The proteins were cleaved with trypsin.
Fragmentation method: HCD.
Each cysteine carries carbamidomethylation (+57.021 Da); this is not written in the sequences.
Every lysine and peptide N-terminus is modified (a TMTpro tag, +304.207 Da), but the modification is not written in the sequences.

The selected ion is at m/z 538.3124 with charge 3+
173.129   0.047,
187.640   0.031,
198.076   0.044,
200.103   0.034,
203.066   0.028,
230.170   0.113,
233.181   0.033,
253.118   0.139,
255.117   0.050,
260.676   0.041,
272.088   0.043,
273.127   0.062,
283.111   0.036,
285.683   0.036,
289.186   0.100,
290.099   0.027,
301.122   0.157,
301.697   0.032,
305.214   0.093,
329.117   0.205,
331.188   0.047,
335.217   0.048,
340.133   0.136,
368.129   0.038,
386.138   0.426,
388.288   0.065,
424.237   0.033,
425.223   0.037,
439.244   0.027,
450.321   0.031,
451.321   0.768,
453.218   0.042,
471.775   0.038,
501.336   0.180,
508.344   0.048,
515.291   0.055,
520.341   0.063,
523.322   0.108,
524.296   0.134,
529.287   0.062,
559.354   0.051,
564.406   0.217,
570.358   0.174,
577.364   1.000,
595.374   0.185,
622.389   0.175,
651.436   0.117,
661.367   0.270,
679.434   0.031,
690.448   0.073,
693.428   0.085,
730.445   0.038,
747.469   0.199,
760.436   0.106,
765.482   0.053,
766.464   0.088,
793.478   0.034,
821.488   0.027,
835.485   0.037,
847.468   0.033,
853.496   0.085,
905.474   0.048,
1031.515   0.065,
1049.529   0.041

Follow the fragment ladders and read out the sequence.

Converting the precursor at m/z 538.3124 (3+) to neutral mass gives 1611.915 Da.

The y ladder begins at 19.018 (water plus a proton) and is read from the C-terminus:
y1 451.321: +432.303 = K(+304.21)
y2 564.406: +113.085 = L/I
y3 651.436: +87.030 = S
y4 766.464: +115.028 = D
y5 853.496: +87.032 = S
End of the y ladder to MH+: 759.43 = a gap, left open

From a start of one proton (1.007), the b ions read from the N-terminal end:
b2 501.336: +500.329 = a gap that may be P + V, after taking off the terminal +304.21 (this step gives no order)
b3 661.367: +160.031 = C(+57.02)
b4 760.436: +99.069 = V
b5 847.468: +87.032 = S
b7 1049.529: +202.061 = a gap that may be A + M, or D + S (this step gives no order)
Last b -> MH+ - H2O (whole peptide): 545.38 = a gap that may be K(+304.21) + L/I (this step gives no order)

The steps fix <500.329>CVSDSLK, where a mass stands for residues that they leave open. Mass does not tell L from I, so L stands for either.

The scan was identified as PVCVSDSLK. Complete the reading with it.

The gap of 500.329 is [TMTpro]-PV, calculated 500.328.
Peptide mass: 1611.915 Da (calculated).

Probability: 0.99
Assignments: 272.088: int SDS-H2O | 290.099: int SDS | 305.214: cleaved tag | 451.321: y1 | 501.336: b2 | 564.406: y2 | 651.436: y3 | 661.367: b3 | 760.436: b4 | 766.464: y4 | 835.485: y5-H2O | 847.468: b5 | 853.496: y5 | 1031.515: b7-H2O | 1049.529: b7